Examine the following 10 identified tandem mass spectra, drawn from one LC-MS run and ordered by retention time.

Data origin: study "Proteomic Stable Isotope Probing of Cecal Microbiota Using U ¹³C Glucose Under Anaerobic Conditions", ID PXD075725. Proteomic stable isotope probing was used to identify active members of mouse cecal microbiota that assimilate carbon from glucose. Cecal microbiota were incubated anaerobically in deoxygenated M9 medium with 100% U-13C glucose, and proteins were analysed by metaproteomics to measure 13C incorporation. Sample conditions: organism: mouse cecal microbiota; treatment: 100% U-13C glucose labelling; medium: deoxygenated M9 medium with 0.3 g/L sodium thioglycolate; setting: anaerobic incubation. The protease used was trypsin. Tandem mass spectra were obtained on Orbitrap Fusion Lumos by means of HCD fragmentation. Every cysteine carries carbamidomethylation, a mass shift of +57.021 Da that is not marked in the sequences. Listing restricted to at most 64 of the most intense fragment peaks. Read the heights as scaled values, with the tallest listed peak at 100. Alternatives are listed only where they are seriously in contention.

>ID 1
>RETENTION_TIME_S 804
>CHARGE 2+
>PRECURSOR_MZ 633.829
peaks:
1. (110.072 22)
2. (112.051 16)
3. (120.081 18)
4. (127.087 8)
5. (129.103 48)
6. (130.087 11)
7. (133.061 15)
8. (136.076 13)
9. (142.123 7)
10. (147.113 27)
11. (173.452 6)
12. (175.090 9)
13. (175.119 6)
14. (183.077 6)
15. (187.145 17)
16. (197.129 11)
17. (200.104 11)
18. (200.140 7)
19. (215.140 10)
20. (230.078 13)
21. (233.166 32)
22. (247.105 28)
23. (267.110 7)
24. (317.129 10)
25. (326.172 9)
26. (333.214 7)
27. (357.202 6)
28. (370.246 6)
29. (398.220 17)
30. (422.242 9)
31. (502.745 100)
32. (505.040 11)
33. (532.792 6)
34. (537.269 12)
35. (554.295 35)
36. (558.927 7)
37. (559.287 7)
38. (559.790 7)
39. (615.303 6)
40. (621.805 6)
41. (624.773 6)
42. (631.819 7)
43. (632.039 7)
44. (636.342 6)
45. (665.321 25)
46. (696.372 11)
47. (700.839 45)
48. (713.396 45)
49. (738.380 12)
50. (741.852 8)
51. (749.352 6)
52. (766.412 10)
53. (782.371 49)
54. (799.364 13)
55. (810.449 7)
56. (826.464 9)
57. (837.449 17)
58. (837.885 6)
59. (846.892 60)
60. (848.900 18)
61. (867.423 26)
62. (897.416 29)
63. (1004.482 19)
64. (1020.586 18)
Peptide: AMNLAAEQYKK - strong, 90%
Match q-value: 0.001
Peaks accounted for:
- y(1), 147.113
- y(6), 766.412
- y(7), 837.449
- y(9)++, 532.792
- b(3), 317.129
- y(1)-H2O, 129.103
- y(1)-NH3, 130.087
- a(2), 175.090
- Imm-Y, 136.076

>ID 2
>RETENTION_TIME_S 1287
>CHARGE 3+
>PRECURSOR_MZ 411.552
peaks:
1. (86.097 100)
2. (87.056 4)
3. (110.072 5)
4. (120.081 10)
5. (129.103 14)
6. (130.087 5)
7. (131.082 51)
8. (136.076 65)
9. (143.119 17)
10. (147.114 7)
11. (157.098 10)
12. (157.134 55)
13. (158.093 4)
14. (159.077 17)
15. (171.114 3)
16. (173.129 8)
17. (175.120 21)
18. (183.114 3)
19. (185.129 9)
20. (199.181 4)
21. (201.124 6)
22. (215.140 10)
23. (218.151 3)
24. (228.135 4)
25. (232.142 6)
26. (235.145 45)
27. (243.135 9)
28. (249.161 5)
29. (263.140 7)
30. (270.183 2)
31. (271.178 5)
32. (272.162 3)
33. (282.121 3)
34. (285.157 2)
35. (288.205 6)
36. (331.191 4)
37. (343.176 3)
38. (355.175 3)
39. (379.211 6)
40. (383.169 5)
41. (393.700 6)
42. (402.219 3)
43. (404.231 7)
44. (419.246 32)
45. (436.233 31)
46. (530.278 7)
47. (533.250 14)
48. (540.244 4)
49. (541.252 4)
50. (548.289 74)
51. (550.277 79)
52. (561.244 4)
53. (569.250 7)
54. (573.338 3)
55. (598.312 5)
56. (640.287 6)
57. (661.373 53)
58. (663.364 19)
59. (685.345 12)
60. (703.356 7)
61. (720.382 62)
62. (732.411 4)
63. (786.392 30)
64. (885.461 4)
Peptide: ALYVTSGHWAK - very strong, 99%
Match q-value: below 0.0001
Peaks accounted for:
- y(1), 147.114
- y(2), 218.151
- y(3), 404.231
- y(5), 598.312
- y(6), 685.345
- y(6)++, 343.176
- y(7), 786.392
- y(7)++, 393.700
- y(8), 885.461
- b(2), 185.129
- y(1)-H2O, 129.103
- y(1)-NH3, 130.087
- y(2)-NH3, 201.124
- a(2), 157.134
- internal SGH, 282.121
- internal TSGH, 383.169
- Imm-L/I, 86.097
- Imm-H, 110.072
- Imm-Y, 136.076

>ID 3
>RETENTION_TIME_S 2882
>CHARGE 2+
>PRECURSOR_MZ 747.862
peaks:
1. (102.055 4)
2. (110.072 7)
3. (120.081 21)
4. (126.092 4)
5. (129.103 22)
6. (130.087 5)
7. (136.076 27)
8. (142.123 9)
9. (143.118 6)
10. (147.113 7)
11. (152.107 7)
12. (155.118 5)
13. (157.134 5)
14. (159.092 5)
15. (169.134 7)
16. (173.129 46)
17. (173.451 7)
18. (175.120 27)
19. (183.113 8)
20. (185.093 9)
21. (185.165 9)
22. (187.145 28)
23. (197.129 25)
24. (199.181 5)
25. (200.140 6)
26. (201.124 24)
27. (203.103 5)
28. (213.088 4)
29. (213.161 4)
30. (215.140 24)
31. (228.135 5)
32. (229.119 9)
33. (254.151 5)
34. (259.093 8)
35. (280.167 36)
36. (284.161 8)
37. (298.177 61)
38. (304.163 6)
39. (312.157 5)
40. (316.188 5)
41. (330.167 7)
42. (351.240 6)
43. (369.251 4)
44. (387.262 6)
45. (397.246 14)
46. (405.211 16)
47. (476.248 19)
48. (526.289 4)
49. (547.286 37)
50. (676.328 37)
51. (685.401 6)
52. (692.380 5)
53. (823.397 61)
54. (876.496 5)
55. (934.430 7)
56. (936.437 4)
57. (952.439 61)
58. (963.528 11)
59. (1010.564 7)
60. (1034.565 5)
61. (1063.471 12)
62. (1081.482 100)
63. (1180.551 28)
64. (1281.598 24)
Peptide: SGSNDASAEFVAALR - strong, 90%
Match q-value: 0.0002
Peaks accounted for:
- y(1), 175.120
- y(8), 876.496
- y(9), 963.528
- y(10), 1034.565
- Imm-E, 102.055
- Imm-F, 120.081

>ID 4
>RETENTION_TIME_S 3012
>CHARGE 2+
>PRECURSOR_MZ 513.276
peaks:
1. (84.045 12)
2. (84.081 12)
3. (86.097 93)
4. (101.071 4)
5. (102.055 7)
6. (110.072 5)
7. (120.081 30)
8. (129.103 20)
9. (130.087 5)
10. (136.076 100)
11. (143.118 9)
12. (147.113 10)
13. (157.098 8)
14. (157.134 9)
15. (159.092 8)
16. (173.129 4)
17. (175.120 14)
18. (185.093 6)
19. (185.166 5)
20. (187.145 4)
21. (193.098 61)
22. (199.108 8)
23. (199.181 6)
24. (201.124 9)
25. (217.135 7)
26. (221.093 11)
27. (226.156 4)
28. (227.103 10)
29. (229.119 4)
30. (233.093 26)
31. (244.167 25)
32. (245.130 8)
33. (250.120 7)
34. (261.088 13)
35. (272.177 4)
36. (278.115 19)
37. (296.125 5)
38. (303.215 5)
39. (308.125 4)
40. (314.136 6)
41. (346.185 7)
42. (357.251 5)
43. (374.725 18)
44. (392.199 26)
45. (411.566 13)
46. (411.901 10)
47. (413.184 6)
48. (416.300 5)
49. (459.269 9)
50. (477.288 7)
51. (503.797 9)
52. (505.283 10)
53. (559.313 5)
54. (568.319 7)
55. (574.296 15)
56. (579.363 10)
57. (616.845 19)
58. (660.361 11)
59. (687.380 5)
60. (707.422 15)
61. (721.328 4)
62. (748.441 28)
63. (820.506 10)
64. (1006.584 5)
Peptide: YNPFFIPK - very strong, 98%
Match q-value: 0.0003
Peaks accounted for:
- y(1), 147.113
- y(2), 244.167
- y(3), 357.251
- y(6), 748.441
- y(6)++, 374.725
- b(2), 278.115
- y(1)-H2O, 129.103
- y(1)-NH3, 130.087
- y(2)-H2O, 226.156
- b(2)-NH3, 261.088
- a(2), 250.120
- internal PF-CO, 217.135
- internal PF, 245.130
- internal PFF, 392.199
- internal PFFI, 505.283
- Imm-K-NH3, 84.081
- Imm-L/I, 86.097
- Imm-F, 120.081
- Imm-Y, 136.076

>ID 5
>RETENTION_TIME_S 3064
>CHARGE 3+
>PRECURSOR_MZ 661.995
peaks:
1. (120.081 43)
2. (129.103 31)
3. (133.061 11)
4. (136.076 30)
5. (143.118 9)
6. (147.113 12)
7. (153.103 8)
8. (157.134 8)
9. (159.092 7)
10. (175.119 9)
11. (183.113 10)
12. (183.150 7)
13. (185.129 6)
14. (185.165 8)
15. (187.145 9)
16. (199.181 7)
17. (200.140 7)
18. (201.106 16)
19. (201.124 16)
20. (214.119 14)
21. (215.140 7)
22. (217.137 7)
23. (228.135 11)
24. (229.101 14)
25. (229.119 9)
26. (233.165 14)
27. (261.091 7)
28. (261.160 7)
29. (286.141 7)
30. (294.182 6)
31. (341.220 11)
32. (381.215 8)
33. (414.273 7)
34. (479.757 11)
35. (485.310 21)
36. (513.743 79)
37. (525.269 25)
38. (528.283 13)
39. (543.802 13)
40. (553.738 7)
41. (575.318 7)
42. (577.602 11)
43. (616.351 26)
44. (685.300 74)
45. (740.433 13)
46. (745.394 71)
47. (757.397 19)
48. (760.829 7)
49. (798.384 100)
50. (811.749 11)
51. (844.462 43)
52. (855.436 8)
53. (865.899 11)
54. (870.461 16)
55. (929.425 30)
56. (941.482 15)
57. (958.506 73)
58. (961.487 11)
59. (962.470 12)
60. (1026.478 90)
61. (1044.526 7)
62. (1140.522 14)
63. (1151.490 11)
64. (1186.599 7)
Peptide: KATLAMEVNPMICGSSFK - very strong, 99%
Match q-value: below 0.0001
Peaks accounted for:
- y(1), 147.113
- y(2), 294.182
- y(3), 381.215
- y(5), 525.269
- y(6), 685.300
- y(7), 798.384
- y(8), 929.425
- y(9), 1026.478
- y(9)++, 513.743
- y(10), 1140.522
- b(2), 200.140
- b(4), 414.273
- b(5), 485.310
- b(6), 616.351
- b(7), 745.394
- b(8), 844.462
- b(9), 958.506
- b(9)++, 479.757
- b(10)++, 528.283
- b(11), 1186.599
- y(1)-H2O, 129.103
- b(2)-NH3, 183.113
- b(9)-NH3, 941.482
- internal LA-CO, 157.134
- internal LA, 185.129
- internal TL-CO, 187.145
- internal PM-CO, 201.106
- internal EV-CO, 201.124
- internal VN, 214.119
- internal TL, 215.140
- internal PM, 229.101
- internal EV, 229.119
- internal ME, 261.091
- Imm-F, 120.081

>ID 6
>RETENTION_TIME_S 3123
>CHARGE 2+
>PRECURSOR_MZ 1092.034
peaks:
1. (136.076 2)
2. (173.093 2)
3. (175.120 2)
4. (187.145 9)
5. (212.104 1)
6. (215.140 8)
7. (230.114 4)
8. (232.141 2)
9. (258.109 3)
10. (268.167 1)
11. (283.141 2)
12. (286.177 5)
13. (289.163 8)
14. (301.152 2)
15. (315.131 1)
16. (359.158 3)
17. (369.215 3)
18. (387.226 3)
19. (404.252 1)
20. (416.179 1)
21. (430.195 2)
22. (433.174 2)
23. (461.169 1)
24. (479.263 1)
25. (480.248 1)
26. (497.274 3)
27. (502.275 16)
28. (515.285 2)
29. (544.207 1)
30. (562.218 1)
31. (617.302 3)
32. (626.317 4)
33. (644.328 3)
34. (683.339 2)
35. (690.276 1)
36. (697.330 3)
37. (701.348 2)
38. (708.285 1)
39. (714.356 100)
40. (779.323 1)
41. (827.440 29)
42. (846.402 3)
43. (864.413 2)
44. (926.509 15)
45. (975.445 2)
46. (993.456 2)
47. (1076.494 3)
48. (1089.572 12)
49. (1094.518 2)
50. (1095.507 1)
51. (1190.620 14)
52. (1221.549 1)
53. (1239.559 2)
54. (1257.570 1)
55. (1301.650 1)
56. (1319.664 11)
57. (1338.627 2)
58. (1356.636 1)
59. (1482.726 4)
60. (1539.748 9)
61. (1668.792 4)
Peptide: TLATQEGYETYVIPDNVGGR - very strong, 99%
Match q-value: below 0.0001
Peaks accounted for:
- y(1), 175.120
- y(2), 232.141
- y(3), 289.163
- y(5), 502.275
- y(6), 617.302
- y(7), 714.356
- y(8), 827.440
- y(9), 926.509
- y(10), 1089.572
- y(11), 1190.620
- y(12), 1319.664
- y(13), 1482.726
- y(14), 1539.748
- y(15), 1668.792
- b(2), 215.140
- b(3), 286.177
- b(4), 387.226
- b(5), 515.285
- b(6), 644.328
- b(7), 701.348
- b(8), 864.413
- b(9), 993.456
- b(11), 1257.570
- b(12), 1356.636
- y(7)-NH3, 697.330
- y(12)-H2O, 1301.650
- b(3)-H2O, 268.167
- b(4)-H2O, 369.215
- b(5)-H2O, 497.274
- b(6)-H2O, 626.317
- b(7)-H2O, 683.339
- b(8)-H2O, 846.402
- b(9)-H2O, 975.445
- b(10)-H2O, 1076.494
- b(11)-H2O, 1239.559
- b(12)-H2O, 1338.627
- a(2), 187.145
- internal AT, 173.093
- internal TQ-H2O, 212.104
- internal TQ, 230.114
- internal QE, 258.109
- internal ATQ-H2O, 283.141
- internal ATQ, 301.152
- internal QEG, 315.131
- internal TQE, 359.158
- internal TQEG, 416.179
- internal ATQE, 430.195
- Imm-Y, 136.076

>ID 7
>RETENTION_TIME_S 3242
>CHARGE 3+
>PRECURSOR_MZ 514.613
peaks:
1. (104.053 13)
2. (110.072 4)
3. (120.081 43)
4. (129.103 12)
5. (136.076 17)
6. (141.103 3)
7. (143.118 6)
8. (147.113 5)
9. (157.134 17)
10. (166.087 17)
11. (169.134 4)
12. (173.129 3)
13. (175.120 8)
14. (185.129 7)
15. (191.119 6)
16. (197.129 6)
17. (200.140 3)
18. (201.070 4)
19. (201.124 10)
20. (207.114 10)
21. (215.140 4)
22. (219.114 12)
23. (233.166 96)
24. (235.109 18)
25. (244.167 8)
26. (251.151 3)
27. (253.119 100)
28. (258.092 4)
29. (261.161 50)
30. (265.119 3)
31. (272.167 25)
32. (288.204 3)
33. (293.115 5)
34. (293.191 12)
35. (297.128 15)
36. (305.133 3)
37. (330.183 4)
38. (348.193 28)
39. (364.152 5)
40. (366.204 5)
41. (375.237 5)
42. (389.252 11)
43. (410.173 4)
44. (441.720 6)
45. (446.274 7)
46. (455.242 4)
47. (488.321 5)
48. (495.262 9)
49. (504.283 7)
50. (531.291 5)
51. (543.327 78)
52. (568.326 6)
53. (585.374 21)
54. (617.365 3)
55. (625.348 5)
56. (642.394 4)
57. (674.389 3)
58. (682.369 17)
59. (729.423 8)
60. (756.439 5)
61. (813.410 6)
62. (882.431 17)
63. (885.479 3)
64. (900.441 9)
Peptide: HLGFLGGMSVPAVTR - very strong, 99%
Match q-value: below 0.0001
Peaks accounted for:
- y(1), 175.120
- y(3), 375.237
- y(4), 446.274
- y(5), 543.327
- y(5)++, 272.167
- y(6), 642.394
- y(7), 729.423
- b(2), 251.151
- b(4), 455.242
- b(5), 568.326
- b(6), 625.348
- b(7), 682.369
- b(8), 813.410
- b(9), 900.441
- b(9)-H2O, 882.431
- b(9)-H2O++, 441.720
- Imm-M, 104.053
- Imm-H, 110.072
- Imm-F, 120.081

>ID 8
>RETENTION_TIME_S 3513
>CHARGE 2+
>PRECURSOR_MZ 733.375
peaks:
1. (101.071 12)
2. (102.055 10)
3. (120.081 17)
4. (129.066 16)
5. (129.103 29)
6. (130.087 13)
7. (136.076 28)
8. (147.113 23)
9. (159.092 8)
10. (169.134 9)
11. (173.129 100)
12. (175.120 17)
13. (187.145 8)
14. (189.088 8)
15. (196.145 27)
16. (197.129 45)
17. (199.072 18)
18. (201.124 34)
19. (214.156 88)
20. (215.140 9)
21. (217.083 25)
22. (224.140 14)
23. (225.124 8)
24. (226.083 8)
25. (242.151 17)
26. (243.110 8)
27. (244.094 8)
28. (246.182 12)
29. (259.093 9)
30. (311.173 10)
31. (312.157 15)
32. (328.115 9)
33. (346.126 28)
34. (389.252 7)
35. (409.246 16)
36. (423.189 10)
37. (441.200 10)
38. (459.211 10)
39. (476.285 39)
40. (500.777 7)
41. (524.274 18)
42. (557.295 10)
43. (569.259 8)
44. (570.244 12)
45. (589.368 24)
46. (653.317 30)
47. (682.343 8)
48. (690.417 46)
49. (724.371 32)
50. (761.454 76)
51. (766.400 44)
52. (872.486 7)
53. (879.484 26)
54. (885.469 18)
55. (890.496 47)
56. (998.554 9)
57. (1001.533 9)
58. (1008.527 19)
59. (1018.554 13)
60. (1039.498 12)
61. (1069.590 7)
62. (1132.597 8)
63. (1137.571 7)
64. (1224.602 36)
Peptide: QISEEIIEDYVK - very strong, 99%
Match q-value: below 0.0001
Peaks accounted for:
- y(1), 147.113
- y(2), 246.182
- y(3), 409.246
- y(4), 524.274
- y(5), 653.317
- y(6), 766.400
- y(7), 879.484
- y(8), 1008.527
- y(9), 1137.571
- y(10), 1224.602
- b(2), 242.151
- y(1)-H2O, 129.103
- y(1)-NH3, 130.087
- b(2)-H2O, 224.140
- b(2)-NH3, 225.124
- b(3)-H2O, 311.173
- b(3)-NH3, 312.157
- b(4)-NH3, 441.200
- b(5)-H2O, 569.259
- b(5)-NH3, 570.244
- b(6)-H2O, 682.343
- b(9)-H2O, 1039.498
- a(1), 101.071
- a(2), 214.156
- precursor-H2O++, 724.371
- internal SEE-H2O, 328.115
- internal SEE, 346.126
- internal ISEE, 459.211
- Imm-E, 102.055
- Imm-Y, 136.076

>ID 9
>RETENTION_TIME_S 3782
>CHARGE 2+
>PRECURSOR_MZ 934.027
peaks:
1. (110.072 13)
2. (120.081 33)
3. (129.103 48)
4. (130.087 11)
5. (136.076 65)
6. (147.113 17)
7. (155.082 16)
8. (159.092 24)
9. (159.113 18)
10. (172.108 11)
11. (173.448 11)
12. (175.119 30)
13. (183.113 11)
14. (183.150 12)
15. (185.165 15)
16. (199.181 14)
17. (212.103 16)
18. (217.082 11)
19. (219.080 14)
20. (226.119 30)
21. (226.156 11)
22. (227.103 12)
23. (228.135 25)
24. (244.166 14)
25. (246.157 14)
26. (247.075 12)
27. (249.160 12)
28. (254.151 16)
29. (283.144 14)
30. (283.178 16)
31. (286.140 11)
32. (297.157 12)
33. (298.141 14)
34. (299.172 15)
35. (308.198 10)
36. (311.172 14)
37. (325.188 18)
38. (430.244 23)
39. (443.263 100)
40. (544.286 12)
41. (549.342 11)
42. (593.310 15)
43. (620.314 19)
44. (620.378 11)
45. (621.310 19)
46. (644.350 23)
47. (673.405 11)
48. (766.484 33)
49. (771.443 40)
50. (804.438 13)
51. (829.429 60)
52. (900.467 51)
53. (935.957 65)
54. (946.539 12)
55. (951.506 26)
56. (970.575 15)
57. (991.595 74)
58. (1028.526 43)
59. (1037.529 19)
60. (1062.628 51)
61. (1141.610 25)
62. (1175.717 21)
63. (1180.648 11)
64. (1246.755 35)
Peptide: FYGPGVAIAPQPLLPQAK - strong, 90%
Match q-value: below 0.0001
Peaks accounted for:
- y(1), 147.113
- y(4), 443.263
- y(7), 766.484
- y(9), 991.595
- y(10), 1062.628
- y(11), 1175.717
- y(12), 1246.755
- b(6), 621.310
- y(1)-H2O, 129.103
- y(1)-NH3, 130.087
- a(2), 283.144
- a(6), 593.310
- internal GPG, 212.103
- internal GVA, 228.135
- internal PGV, 254.151
- internal APQ, 297.157
- internal GPGV, 311.172
- internal PGVA, 325.188
- internal PQPLL, 549.342
- internal PLLPQA, 620.378
- Imm-F, 120.081
- Imm-Y, 136.076

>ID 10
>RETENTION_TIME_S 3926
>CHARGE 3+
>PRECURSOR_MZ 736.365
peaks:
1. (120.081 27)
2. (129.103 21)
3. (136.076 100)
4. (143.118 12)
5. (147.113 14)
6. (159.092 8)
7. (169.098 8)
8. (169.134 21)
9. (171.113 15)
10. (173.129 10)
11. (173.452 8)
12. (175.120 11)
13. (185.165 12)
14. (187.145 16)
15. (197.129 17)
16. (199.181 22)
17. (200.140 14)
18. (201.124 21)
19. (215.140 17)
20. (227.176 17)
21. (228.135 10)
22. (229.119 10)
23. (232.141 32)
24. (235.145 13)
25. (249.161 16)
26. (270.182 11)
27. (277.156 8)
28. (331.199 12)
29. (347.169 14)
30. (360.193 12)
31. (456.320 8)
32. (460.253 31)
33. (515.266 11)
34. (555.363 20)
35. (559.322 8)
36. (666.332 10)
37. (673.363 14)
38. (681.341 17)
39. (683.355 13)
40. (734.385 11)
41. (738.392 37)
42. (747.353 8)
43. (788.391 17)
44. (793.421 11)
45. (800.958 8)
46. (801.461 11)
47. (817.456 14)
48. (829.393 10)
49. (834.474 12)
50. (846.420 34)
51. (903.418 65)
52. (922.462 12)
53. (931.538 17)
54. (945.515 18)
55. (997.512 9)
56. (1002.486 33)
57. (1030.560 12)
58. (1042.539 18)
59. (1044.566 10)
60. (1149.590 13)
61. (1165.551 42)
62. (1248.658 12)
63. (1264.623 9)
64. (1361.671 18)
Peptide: VAVMNPAYPVYVDDNVIDGR - very strong, 99%
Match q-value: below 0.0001
Peaks accounted for:
- y(1), 175.120
- y(2), 232.141
- y(3), 347.169
- y(4), 460.253
- y(5), 559.322
- y(6), 673.363
- y(7), 788.391
- y(8), 903.418
- y(9), 1002.486
- y(10), 1165.551
- y(11), 1264.623
- y(12), 1361.671
- y(12)++, 681.341
- b(2), 171.113
- b(3), 270.182
- b(5), 515.266
- b(7), 683.355
- b(8), 846.420
- b(10), 1042.539
- b(7)-NH3, 666.332
- b(8)-NH3, 829.393
- a(2), 143.118
- internal PA, 169.098
- internal PV-CO, 169.134
- internal PV, 197.129
- internal ID-CO, 201.124
- internal ID, 229.119
- internal YPV, 360.193
- Imm-Y, 136.076